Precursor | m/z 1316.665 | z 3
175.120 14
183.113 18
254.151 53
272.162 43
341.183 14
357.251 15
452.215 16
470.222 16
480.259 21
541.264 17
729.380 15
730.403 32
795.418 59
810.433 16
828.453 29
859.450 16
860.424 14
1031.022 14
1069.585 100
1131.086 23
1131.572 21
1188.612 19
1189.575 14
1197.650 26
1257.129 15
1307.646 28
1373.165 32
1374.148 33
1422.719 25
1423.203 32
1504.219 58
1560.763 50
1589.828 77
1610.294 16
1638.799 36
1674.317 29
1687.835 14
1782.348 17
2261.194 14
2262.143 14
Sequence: ISALSEAGVIYVMTHDSIGLGEDGPTHQPIEHIASFR
How sure: near certain, 99%
Calculated mass: 3946.9524 Da
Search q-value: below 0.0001
Explained peaks: 175.120 = y1, 480.259 = y4, 730.403 = y6, 859.450 = y7, 1069.585 = y9, 1197.650 = y10, 1589.828 = y14, 795.418 = y14++, 1031.022 = y19++, 1131.086 = y21++, 1188.612 = y22++, 1373.165 = y25++, 1422.719 = y26++, 1504.219 = y27++, 1560.763 = y28++, 1610.294 = y29++, 1638.799 = y30++, 1674.317 = y31++, 1782.348 = y33++, 272.162 = b3, 729.380 = b8, 828.453 = b9, 1687.835 = b16, 1257.129 = b25++, 1307.646 = b26++, 183.113 = b2-H2O, 254.151 = b3-H2O, 810.433 = b9-H2O

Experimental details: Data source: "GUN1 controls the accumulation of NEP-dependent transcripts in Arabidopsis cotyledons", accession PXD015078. In terms of species, the sample is from Arabidopsis thaliana. Experimental condition: strain: Col-0; genotype: wild type; material: seedlings (cotyledons); treatment: none (no lincomycin); time: 6 days after sowing; extract: soluble protein fraction. The proteins had been digested by trypsin. The peptides were measured on Q Exactive.